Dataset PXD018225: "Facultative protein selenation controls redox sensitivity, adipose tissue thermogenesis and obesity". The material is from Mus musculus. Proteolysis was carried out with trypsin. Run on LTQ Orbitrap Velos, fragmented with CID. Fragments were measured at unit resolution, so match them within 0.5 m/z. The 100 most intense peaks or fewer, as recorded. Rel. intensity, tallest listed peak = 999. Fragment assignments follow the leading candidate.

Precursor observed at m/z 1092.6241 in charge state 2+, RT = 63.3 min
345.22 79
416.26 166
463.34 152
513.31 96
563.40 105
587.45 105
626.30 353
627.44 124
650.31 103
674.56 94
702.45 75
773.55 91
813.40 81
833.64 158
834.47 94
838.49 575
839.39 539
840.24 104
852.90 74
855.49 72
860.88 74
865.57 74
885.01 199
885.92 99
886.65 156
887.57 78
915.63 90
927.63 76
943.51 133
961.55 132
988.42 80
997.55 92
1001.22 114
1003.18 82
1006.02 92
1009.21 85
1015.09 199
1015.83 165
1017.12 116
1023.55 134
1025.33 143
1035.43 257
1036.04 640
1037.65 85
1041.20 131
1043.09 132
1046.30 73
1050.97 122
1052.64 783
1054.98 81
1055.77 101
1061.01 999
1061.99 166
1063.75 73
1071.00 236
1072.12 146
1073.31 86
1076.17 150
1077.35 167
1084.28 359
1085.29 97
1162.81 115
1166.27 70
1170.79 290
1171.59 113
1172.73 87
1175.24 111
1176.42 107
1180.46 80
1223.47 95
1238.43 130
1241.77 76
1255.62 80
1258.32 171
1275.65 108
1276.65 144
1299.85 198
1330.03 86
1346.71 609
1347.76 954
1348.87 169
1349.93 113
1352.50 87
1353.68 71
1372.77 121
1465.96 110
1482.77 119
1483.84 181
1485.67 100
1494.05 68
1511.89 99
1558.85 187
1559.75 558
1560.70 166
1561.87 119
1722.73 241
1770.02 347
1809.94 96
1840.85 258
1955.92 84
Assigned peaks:
  463.34 y2
  833.64 y6
  961.55 y7
  1346.71 y11
  1558.85 y13
  885.01 y15++
  345.22 b1
  416.26 b2
  513.31 b3
  626.30 b4
  838.49 b6
  1023.55 b8
  1223.47 b10
  943.51 y7-H2O
  627.44 b4 M+1
  834.47 y6 M+1
Hits:
  (tmt)-DAPLPDGQSLQGTLVSK(tmt) | very high
Modified residues: a TMT 6/10/11-plex tag on the N-terminus and a TMT 6/10/11-plex tag on K17; Monoisotopic mass: 2183.2203 Da; Error: +6.1 ppm; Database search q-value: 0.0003; Protein match: Mediator of RNA polymerase II transcription subunit 1 (Med1, Q925J9); Protein positions: 379-395; Protein's organism: Mus musculus; Order taken from the database: P5-D6, G7-Q8, S9-L10, G12-V15, S16-K17